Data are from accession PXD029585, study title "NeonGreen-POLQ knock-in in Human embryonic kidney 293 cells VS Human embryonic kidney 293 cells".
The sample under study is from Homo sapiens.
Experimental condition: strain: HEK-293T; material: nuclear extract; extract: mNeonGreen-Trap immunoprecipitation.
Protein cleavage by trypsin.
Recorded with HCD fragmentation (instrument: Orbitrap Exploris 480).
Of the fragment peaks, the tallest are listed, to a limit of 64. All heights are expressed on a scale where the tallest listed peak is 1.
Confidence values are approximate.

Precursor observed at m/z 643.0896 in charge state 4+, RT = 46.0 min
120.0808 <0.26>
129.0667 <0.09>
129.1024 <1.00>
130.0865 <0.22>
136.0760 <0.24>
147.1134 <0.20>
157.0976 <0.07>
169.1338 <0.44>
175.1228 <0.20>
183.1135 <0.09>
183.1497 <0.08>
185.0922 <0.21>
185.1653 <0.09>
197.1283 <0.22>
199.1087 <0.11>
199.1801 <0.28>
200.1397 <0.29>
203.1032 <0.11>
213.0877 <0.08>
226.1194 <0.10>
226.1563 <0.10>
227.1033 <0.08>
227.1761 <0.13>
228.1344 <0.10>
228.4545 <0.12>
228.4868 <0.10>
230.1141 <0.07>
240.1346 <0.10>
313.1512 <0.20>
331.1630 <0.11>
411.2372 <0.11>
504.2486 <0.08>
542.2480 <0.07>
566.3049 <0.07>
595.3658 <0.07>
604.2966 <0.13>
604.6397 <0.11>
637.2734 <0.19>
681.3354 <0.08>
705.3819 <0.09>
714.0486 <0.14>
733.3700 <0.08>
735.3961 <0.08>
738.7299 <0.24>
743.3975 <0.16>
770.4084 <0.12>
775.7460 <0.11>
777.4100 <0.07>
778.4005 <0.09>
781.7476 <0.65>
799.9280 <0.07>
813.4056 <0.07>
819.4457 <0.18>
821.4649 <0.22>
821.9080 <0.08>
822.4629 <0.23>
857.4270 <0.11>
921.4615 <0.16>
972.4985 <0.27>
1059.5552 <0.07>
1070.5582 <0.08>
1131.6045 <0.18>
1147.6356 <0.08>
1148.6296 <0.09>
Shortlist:
* TTQVPVTEDLPKEPLGSTNSEAKK, highly likely, 90%
Share of listed intensity explained: 33%
Backbone bonds with an ion: 10 of 23
Protein: PR domain zinc finger protein 2 (PRDM2, Q13029)
Measured neutral mass: 2568.329 Da
Residues whose order the peaks leave open: P5-V6, T7-D9, P11-E13, P14-L15, G16-S17, T18-K23
Identified fragments: 147.1134 is y1+; 777.4100 is y7+; 921.4615 is y9+; 1131.6045 is y11+; 566.3049 is y11++; 743.3975 is y14++; 799.9280 is y15++; 972.4985 is y18++; 1070.5582 is y20++; 714.0486 is y20+++; 203.1032 is b2+; 331.1630 is b3+; 129.1024 is y1-H2O+; 130.0865 is y1-NH3+; 185.0922 is b2-H2O+; 313.1512 is b3-H2O+; 542.2480 is int PVTED